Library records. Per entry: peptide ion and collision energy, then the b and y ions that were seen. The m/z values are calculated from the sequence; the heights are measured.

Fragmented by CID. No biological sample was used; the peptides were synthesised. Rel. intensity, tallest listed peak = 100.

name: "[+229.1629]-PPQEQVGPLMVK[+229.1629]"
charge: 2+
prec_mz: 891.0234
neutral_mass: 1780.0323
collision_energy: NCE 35
Mz: [873.543, 809.435, 681.377, 376.276, 908.504, 816.521, 965.525, 1405.771, 1306.703, 475.344, 606.385, 972.611, 1175.662, 1454.824, 1062.578, 1100.670, 1357.771, 552.334, 1229.713, 719.469, 727.916]
rel: [100, 69, 58, 54, 50, 46, 42, 42, 38, 35, 35, 31, 31, 31, 27, 23, 23, 15, 12, 8, 8]
ion: ["y6", "b5", "b4", "y1", "b6", "y5", "b7", "b11", "b10", "y2", "y3", "y7", "b9", "y11", "b8", "y8", "y10", "b3", "y9", "y4", "y11²⁺"]

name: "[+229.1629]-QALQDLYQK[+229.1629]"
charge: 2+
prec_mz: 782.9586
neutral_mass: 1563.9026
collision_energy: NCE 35
Mz: [376.276, 1207.688, 667.398, 504.334, 542.350, 1023.567, 1189.641, 358.229, 429.266, 895.509, 1136.651, 670.409, 898.520, 1061.583, 785.435, 448.258, 604.348]
rel: [100, 69, 44, 31, 31, 31, 31, 28, 28, 28, 28, 25, 22, 19, 12, 6, 6]
ion: ["y1", "y8", "y3", "y2", "b3", "y6", "b8", "b1", "b2", "y5", "y7", "b4", "b6", "b7", "b5", "y5²⁺", "y8²⁺"]

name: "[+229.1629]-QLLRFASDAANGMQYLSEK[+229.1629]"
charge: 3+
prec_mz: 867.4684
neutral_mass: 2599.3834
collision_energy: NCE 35
Mz: [580.835, 592.350, 948.485, 705.434, 1005.027, 737.404, 376.276, 708.893, 996.556, 802.924, 1440.735, 651.872, 505.318, 1113.065, 1160.662, 616.353, 1065.546, 1122.088, 1184.618, 958.604, 1302.737, 1048.543, 471.313, 584.397, 857.419, 1009.004, 1127.597, 1416.780, 358.229, 523.321, 720.871, 740.498, 778.385, 821.901, 1231.700, 1298.661, 1604.842, 370.753, 444.287, 479.805, 1045.636, 1473.801, 498.782, 564.302, 887.566, 930.954, 1369.698, 1732.900]
rel: [100, 58, 56, 41, 38, 24, 21, 21, 21, 19, 17, 14, 13, 10, 8, 7, 7, 7, 7, 6, 6, 5, 4, 4, 4, 4, 4, 4, 3, 3, 3, 3, 3, 3, 3, 3, 3, 2, 2, 2, 2, 2, 1, 1, 1, 1, 1, 1]
ion: ["b8²⁺", "y3", "b15²⁺", "y4", "b16²⁺", "b12²⁺", "y1", "b11²⁺", "y6", "b13²⁺", "y11", "b10²⁺", "y2", "b18²⁺", "b8", "b9²⁺", "y17²⁺", "y18²⁺", "y8", "b6", "b10", "b17²⁺", "b2", "b3", "y14²⁺", "y16²⁺", "y7", "b11", "b1", "b7²⁺", "y11²⁺", "b4", "y12²⁺", "y13²⁺", "b9", "y9", "b13", "b4²⁺", "b5²⁺", "b6²⁺", "b7", "b12", "y6²⁺", "y7²⁺", "b5", "y15²⁺", "y10", "b14"]

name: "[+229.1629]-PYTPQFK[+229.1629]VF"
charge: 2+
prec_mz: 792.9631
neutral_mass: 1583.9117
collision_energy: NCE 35
Mz: [710.424, 994.592, 660.889, 591.334, 490.286, 1095.640, 769.481, 622.413, 688.387, 1258.703, 816.445, 963.514, 897.540, 548.324, 629.855, 327.223, 497.800]
rel: [100, 76, 75, 41, 21, 17, 16, 9, 9, 7, 6, 6, 5, 3, 3, 1, 1]
ion: ["b8²⁺", "y6", "b7²⁺", "b3", "b2", "y7", "y4", "y3", "b4", "y8", "b5", "b6", "y5", "y7²⁺", "y8²⁺", "b1", "y6²⁺"]

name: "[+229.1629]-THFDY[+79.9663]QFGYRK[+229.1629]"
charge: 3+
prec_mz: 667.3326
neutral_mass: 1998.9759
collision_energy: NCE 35
Mz: [635.813, 730.372, 835.390, 766.860, 376.276, 615.345, 551.234, 693.326, 653.279, 331.218, 450.269, 468.277, 812.861, 487.205, 348.224, 624.768, 899.530, 514.298, 752.462, 1101.460, 266.692, 532.377, 695.440, 973.402, 1248.529, 1270.618, 365.690, 734.810, 1027.589, 1305.550]
rel: [100, 51, 34, 30, 22, 13, 12, 12, 11, 9, 8, 7, 6, 5, 4, 4, 4, 3, 3, 3, 2, 2, 2, 2, 2, 2, 1, 1, 1, 1]
ion: ["y7²⁺", "b4", "y10²⁺", "y9²⁺", "y1", "b3", "b6²⁺", "y8²⁺", "b8²⁺", "b1", "y5²⁺", "b2", "b10²⁺", "b5²⁺", "y3²⁺", "b7²⁺", "y5", "y6²⁺", "y4", "b6", "y2²⁺", "y2", "y3", "b5", "b7", "y7", "b4²⁺", "b9²⁺", "y6", "b8"]

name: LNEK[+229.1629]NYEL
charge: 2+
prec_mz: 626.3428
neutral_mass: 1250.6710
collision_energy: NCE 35
Mz: [560.795, 991.541, 496.274, 569.801, 714.435, 538.251, 828.478, 512.779, 895.509, 1024.551, 261.145, 424.208, 228.134, 357.177, 414.742, 448.258, 1120.584]
rel: [100, 34, 28, 28, 19, 18, 15, 9, 9, 8, 7, 7, 4, 4, 2, 1, 1]
ion: ["b7²⁺", "b6", "b6²⁺", "y7²⁺", "b4", "y4", "b5", "y6²⁺", "y5", "y6", "y2", "y3", "b2", "b3", "b5²⁺", "y5²⁺", "b7"]

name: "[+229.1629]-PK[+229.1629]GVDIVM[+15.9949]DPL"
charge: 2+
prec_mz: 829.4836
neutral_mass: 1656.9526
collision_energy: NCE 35
Mz: [715.410, 684.481, 478.302, 657.896, 584.379, 955.598, 534.845, 1167.750, 763.936, 1068.682, 1429.812, 703.370, 1314.786, 344.182, 741.502, 840.571]
rel: [100, 22, 12, 12, 8, 6, 5, 5, 4, 3, 3, 2, 2, 1, 1, 1]
ion: ["b9²⁺", "b2", "b5²⁺", "b8²⁺", "b7²⁺", "b5", "b6²⁺", "b7", "b10²⁺", "b6", "b9", "y6", "b8", "y3", "b3", "b4"]

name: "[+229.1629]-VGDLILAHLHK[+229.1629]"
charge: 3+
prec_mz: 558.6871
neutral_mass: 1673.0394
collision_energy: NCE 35
Mz: [513.335, 911.576, 524.821, 626.419, 376.276, 581.363, 727.455, 501.287, 587.387, 840.539, 382.242, 763.478, 417.761, 614.371, 649.893, 313.713, 474.303, 530.845, 257.171, 673.411, 834.515, 1048.635, 1161.719, 329.239, 386.260, 644.901]
rel: [100, 48, 44, 33, 29, 29, 20, 15, 15, 15, 13, 8, 7, 7, 6, 5, 5, 5, 4, 4, 3, 3, 2, 1, 1, 1]
ion: ["y2", "b7", "b8²⁺", "y3", "y1", "b9²⁺", "b5", "b3", "y8²⁺", "b6", "y4²⁺", "y4", "y5²⁺", "b4", "b10²⁺", "y3²⁺", "y6²⁺", "y7²⁺", "y2²⁺", "y10²⁺", "y5", "b8", "b9", "b1", "b2", "y9²⁺"]

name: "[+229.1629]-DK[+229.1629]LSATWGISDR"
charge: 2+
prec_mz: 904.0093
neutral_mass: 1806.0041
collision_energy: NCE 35
Mz: [731.914, 1632.900, 816.953, 1462.822, 659.382, 815.539, 702.455, 733.363, 992.480, 1430.841, 345.197, 537.832, 547.283, 630.871, 1105.564, 1260.735, 715.924, 834.410, 377.178, 759.440, 1074.656, 1317.757, 1517.873, 490.262]
rel: [100, 36, 28, 11, 9, 9, 8, 6, 5, 5, 4, 4, 4, 4, 4, 4, 3, 3, 2, 2, 2, 2, 2, 1]
ion: ["y11²⁺", "b11", "b11²⁺", "y11", "b8²⁺", "b3", "b2", "y6", "y9", "b9", "b1", "b6²⁺", "y5", "b7²⁺", "y10", "b7", "b9²⁺", "y7", "y3", "b10²⁺", "b6", "b8", "b10", "y4"]

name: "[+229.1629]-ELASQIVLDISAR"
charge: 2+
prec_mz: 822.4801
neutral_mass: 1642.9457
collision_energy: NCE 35
Mz: [446.272, 1198.688, 773.452, 758.425, 871.509, 1101.626, 1172.663, 970.577, 1285.747, 359.213, 472.297, 543.334, 630.366, 886.536, 1014.594, 1083.661, 674.383, 561.299, 1311.772, 333.188, 643.377, 1469.841, 507.801, 387.229, 551.317, 1398.804]
rel: [100, 85, 80, 66, 59, 48, 44, 43, 40, 38, 34, 31, 25, 25, 21, 21, 20, 18, 9, 6, 6, 6, 4, 2, 2, 2]
ion: ["y4", "b9", "y7", "b5", "b6", "y10", "y11", "b7", "y12", "b1", "b2", "b3", "b4", "y8", "y9", "b8", "y6", "y5", "b10", "y3", "y12²⁺", "b12", "y9²⁺", "y7²⁺", "y10²⁺", "b11"]

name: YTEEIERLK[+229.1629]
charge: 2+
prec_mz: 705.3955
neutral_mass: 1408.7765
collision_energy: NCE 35
Mz: [376.276, 508.819, 489.360, 444.297, 573.340, 921.431, 645.461, 523.203, 1034.515, 623.864, 636.288, 887.588, 774.503, 1145.673, 387.755, 517.761, 765.330, 1016.630, 265.118, 394.161, 461.219]
rel: [100, 69, 60, 45, 45, 34, 31, 29, 29, 28, 23, 20, 15, 12, 9, 8, 8, 8, 3, 2, 2]
ion: ["y1", "y6²⁺", "y2", "y5²⁺", "y7²⁺", "b7", "y3", "b4", "b8", "y8²⁺", "b5", "y5", "y4", "y7", "y4²⁺", "b8²⁺", "b6", "y6", "b2", "b3", "b7²⁺"]

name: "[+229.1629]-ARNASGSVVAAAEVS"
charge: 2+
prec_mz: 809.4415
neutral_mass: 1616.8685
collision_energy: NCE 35
Mz: [707.386, 756.920, 607.346, 642.388, 571.351, 536.309, 1071.611, 486.775, 1142.648, 972.542, 1213.685, 1284.722, 1413.765, 437.241, 873.474]
rel: [100, 26, 24, 20, 16, 10, 7, 5, 5, 4, 3, 2, 2, 1, 1]
ion: ["b13²⁺", "b14²⁺", "b11²⁺", "b4", "b3", "b9²⁺", "b9", "b8²⁺", "b10", "b8", "b11", "b12", "b13", "b7²⁺", "b7"]